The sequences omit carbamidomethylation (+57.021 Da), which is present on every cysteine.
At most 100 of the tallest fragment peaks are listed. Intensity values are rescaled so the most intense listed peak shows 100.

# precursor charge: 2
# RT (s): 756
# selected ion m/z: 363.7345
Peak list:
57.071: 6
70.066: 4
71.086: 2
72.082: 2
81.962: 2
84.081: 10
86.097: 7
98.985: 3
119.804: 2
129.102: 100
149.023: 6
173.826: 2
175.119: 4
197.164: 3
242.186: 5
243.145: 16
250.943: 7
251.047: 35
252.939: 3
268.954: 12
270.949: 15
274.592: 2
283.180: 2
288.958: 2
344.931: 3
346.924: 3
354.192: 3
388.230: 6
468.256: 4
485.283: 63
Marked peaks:
| m/z | ion |
|---|---|
| 70.066 | imm P |
| 72.082 | imm V |
| 84.081 | imm K-NH3 |
| 86.097 | imm L/I |
| 175.119 | y1 |
| 242.186 | b2 |
| 243.145 | y5++ |
| 388.230 | y4 |
| 468.256 | y5-NH3 |
| 485.283 | y5 |
Call: LKPGGVR
Assignment confidence: highly likely
Modified residues: none
Elemental formula: C32H59N11O8
Monoisotopic mass: 725.4548 Da
Precursor mass error: -0.5 ppm
Bond coverage: 3 of 6
Source protein: OxdC1 (BATR1942_09125, A0ABM5LXZ9)
Residues the ladder does not order: L1-K2, G4-V6

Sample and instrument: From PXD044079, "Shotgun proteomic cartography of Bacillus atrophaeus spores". The biological material was derived from Bacillus atrophaeus ATCC 9372. Conditions of this sample: strain: ATCC 9372; material: spores; extract: SDS-PAGE single band, trypsin digest. Digestion enzyme: trypsin. Instrument | Q Exactive HF.